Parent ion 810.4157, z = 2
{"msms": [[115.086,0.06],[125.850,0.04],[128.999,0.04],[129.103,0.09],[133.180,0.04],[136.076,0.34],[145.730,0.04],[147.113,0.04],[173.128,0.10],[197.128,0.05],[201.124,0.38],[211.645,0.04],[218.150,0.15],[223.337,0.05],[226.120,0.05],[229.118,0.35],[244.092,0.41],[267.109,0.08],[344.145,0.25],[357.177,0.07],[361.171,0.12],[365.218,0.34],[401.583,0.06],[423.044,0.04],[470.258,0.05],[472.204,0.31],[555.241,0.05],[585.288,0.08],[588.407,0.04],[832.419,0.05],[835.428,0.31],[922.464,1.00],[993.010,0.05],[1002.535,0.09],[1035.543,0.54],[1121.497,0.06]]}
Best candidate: DLDQLLSGANEVFAK, probability 99%
Theoretical neutral mass: 1618.8203 Da; Precursor mass error: -2.1 ppm; Matched intensity: 74%; Cleavages seen: 9 of 14; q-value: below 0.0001; Source protein: Rad50/SbcC-type AAA domain-containing protein (NVIE_009080, A0A060HHU9); Position in protein: 739-753; Organism: Nitrososphaera viennensis; Neutral mass: 1618.817 Da; Order not shown by the fragments: D1-L2, G8-V12
Explained peaks:
- 922.464: y9
- 1035.543: y10
- 244.092: int(DQ)
- 201.124: a2
- 229.118: b2
- 365.218: y3
- 472.204: b4
- 835.428: y8
- 344.145: b3
- 218.150: y2
- 129.103: y1-H2O
- 585.288: b5
- 357.177: int(LDQ)
- 470.258: int(LDQL)
- 147.113: y1

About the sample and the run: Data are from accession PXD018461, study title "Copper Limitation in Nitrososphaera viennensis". The specimen is from Nitrososphaera viennensis EN76. The sample: strain: EN76; material: cells; treatment: copper limitation (TETA chelator); time: 13 days; extract: TRIzol protein extract. Digestion was done with trypsin. Which instrument? Q Exactive Plus. Charge deconvolution was applied to those fragments whose charge was readable.